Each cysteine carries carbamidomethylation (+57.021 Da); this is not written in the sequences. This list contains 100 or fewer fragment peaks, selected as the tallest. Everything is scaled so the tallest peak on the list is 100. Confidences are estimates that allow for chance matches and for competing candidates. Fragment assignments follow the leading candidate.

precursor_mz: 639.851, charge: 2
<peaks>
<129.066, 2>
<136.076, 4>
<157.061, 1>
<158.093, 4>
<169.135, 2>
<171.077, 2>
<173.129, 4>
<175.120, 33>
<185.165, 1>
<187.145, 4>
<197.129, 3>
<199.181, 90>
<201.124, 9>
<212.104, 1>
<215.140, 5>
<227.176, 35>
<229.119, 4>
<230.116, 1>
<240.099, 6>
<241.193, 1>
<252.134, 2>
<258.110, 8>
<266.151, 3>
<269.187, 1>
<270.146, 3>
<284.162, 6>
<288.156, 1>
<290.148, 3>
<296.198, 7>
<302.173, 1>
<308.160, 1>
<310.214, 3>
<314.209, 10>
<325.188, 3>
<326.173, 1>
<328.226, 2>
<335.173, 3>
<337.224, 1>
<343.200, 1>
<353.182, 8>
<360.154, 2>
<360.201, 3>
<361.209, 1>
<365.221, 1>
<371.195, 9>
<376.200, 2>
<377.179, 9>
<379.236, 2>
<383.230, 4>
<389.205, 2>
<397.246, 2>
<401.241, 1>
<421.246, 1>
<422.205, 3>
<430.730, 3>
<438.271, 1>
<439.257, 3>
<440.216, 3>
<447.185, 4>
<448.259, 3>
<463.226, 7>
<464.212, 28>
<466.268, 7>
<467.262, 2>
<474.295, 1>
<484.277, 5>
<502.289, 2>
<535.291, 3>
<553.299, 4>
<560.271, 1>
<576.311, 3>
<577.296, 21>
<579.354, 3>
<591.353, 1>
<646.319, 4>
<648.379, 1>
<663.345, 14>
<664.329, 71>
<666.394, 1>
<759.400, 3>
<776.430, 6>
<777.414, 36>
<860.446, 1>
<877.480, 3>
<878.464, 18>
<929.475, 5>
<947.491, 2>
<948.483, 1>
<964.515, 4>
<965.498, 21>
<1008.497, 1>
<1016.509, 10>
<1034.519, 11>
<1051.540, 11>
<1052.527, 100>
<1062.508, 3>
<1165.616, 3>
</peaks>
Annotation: {"158.093": "y1-NH3", "173.129": "int(LS-CO)", "175.120": "y1", "187.145": "int(TL-CO)", "197.129": "int(TL-H2O)", "199.181": "a2", "201.124": "int(LS)", "215.140": "int(TL)", "227.176": "b2", "270.146": "int(LSS-H2O)", "284.162": "int(STL-H2O)", "288.156": "int(LSS)", "290.148": "y2", "296.198": "b3-H2O", "302.173": "int(STL)", "314.209": "b3", "360.154": "y3-NH3", "377.179": "y3", "383.230": "b4-H2O", "389.205": "int(LSST)", "401.241": "b4", "430.730": "y8-H2O(2+)", "447.185": "y4-NH3", "464.212": "y4", "474.295": "a5", "484.277": "b5-H2O", "502.289": "b5", "560.271": "y5-NH3", "577.296": "y5", "646.319": "y6-H2O", "664.329": "y6", "759.400": "y7-H2O", "777.414": "y7", "860.446": "y8-H2O", "878.464": "y8", "947.491": "y9-H2O", "965.498": "y9", "1034.519": "y10-H2O", "1052.527": "y10", "1165.616": "y11"}
What it could be:
  LLSSTLSLSSN(deam)R | 99%
Theoretical neutral mass: 1277.6827 Da; Cleavages seen: 11 of 11; Protein: Outer dense fiber protein 4 (ODF4, Q2M2E3); Location: 45-56; Order taken from the database: none

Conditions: The sample was obtained from Homo sapiens. Cleavage enzyme: trypsin. Fragmentation: HCD.